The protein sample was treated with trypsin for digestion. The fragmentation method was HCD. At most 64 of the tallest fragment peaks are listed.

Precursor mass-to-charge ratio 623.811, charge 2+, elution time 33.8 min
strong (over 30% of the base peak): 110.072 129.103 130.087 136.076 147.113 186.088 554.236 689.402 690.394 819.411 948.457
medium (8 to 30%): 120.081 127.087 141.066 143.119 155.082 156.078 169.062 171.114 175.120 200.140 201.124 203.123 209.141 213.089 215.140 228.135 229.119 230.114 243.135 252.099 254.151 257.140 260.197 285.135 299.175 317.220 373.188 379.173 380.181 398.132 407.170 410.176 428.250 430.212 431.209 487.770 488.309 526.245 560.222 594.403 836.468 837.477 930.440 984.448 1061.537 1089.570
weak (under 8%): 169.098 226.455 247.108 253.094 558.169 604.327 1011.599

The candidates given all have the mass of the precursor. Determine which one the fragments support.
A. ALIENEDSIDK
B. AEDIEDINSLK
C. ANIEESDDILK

Best fit: C
Number of matched b and y ions: 1 for A, 2 for B and 8 for C.

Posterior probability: 0.99
Interpreted peaks: y1 at 147.113, y2 at 260.197, y4 at 488.309, y7 at 819.411, y8 at 948.457, y9 at 1061.537, b2 at 186.088, b3 at 299.175, y1-H2O at 129.103, y1-NH3 at 130.087, y8-H2O at 930.440, b2-NH3 at 169.062